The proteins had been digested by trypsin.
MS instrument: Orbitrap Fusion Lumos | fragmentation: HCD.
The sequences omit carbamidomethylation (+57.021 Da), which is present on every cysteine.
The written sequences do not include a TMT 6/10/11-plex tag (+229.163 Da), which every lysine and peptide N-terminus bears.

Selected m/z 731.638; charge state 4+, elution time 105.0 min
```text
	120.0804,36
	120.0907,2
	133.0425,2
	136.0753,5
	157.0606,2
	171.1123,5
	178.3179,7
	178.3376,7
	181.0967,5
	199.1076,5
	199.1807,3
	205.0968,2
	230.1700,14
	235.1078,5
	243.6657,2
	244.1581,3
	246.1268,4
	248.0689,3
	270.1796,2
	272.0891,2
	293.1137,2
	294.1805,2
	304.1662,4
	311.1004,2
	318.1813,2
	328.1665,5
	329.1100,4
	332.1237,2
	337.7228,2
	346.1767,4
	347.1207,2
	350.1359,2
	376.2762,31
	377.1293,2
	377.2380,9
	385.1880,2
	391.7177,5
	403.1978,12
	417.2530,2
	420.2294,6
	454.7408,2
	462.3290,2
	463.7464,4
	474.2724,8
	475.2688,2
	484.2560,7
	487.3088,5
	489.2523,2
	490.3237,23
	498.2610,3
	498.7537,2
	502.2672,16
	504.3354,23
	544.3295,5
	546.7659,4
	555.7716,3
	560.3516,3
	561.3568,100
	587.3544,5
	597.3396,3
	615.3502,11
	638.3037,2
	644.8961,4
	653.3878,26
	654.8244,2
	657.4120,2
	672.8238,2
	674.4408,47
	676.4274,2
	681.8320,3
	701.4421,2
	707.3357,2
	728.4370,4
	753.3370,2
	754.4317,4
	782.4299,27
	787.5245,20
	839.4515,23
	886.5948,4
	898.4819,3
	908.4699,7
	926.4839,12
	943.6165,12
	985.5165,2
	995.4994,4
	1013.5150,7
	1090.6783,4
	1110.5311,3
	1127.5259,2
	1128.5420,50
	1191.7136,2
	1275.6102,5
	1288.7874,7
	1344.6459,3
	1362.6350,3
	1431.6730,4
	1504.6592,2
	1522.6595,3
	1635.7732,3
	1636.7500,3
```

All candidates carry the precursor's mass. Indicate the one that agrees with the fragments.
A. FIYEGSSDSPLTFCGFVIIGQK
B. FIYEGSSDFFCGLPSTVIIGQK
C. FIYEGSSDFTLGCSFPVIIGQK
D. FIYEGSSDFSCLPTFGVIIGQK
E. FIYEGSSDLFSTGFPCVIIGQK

D = FIYEGSSDFSCLPTFGVIIGQK. Matched b and y ions: 16 for A, 16 for B, 16 for C, 23 for D and 15 for E.

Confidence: near certain
Marked peaks:
120.0804  F immonium
133.0425  C(cam) immonium
136.0753  Y immonium
171.1123  internal IG
181.0967  internal PT-H2O
199.1076  internal PT
205.0968  internal FG
230.1700  cleaved tag
235.1078  internal FS
244.1581  y2-NH3(2+)
248.0689  internal SC
270.1796  internal GVI
293.1137  internal YE
304.1662  internal FGV
328.1665  internal PTF-H2O
332.1237  internal YEG-H2O
337.7228  y4(2+)
346.1767  internal PTF
347.1207  internal GSSD
350.1359  internal YEG
376.2762  y1
377.2380  b1
403.1978  internal PTFG
417.2530  internal FGVI
462.3290  a2
487.3088  y2-NH3
490.3237  b2
502.2672  internal PTFGV
504.3354  y2
544.3295  y3-NH3
561.3568  y3
615.3502  internal PTFGVI
644.8961  y10(2+)
653.3878  b3
657.4120  y4-NH3
674.4408  y4
701.4421  y11(2+)
754.4317  a4
782.4299  b4
787.5245  y5
839.4515  b5
886.5948  y6
908.4699  b6-H2O
926.4839  b6
943.6165  y7
985.5165  a7
995.4994  b7-H2O
1013.5150  b7
1090.6783  y8
1110.5311  b8-H2O
1128.5420  b8
1275.6102  b9
1288.7874  y10
1362.6350  b10
1504.6592  b11-H2O
1635.7732  b12